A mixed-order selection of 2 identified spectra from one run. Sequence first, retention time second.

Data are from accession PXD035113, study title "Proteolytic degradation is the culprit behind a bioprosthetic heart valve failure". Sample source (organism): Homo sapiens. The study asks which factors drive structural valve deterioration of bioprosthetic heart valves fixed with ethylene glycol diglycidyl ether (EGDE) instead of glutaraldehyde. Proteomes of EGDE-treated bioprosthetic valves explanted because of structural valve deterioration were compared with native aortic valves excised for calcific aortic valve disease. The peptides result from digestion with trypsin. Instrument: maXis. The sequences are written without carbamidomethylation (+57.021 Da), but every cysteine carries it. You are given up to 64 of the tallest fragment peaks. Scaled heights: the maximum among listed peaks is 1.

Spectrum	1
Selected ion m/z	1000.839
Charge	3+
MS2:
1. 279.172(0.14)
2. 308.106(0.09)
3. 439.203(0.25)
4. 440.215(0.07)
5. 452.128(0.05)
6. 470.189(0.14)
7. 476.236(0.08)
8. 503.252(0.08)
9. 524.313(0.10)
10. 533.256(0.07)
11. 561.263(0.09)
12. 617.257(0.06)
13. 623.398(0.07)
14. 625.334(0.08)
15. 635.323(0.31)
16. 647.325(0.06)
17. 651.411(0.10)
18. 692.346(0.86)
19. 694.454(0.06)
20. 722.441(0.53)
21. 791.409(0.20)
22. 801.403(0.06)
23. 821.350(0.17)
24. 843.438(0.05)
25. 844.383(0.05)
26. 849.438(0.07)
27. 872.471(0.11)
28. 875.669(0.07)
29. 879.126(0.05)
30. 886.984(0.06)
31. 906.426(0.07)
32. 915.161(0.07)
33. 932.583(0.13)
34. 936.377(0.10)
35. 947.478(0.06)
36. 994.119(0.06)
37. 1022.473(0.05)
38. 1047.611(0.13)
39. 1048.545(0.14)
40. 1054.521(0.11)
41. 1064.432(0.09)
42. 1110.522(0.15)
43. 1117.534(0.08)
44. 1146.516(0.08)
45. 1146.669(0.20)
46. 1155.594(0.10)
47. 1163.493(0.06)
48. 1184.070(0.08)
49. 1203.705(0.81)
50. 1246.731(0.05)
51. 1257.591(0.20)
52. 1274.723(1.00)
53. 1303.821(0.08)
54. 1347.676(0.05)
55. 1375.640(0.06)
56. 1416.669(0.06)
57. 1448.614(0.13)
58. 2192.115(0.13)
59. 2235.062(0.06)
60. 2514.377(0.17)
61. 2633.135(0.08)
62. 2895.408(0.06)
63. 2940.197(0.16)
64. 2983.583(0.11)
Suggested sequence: LPIIDVAPLDVGAPDQEFGFDVGPVCFL (99%)
Peak labels: {"279.172": "y2", "308.106": "int CF", "439.203": "y3", "470.189": "int PDQE", "617.257": "int PDQEF", "635.323": "y5", "651.411": "b6", "692.346": "y6", "694.454": "a7", "722.441": "b7", "791.409": "y7", "906.426": "y8", "932.583": "b9", "1047.611": "b10", "1110.522": "y10", "1146.669": "b11", "1203.705": "b12", "1257.591": "y11", "1274.723": "b13", "2192.115": "b21-H2O"}
tR = 47.5 min

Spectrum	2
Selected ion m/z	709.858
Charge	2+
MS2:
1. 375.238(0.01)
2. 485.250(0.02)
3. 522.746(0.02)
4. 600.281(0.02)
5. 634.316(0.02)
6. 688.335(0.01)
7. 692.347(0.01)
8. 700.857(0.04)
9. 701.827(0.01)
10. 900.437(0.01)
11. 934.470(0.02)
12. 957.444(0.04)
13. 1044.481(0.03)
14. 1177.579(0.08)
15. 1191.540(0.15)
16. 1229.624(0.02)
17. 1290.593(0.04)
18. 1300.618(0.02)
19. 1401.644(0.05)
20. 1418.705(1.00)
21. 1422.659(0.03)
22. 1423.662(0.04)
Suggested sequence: KVFSGDGKDFYR (99%)
Peak labels: {"375.238": "b3", "485.250": "y3", "522.746": "y9++", "600.281": "y4", "634.316": "b6", "700.857": "precursor-H2O++", "900.437": "y7", "934.470": "b9", "957.444": "y8", "1044.481": "y9", "1191.540": "y10", "1290.593": "y11", "1418.705": "precursor"}
tR = 13.2 min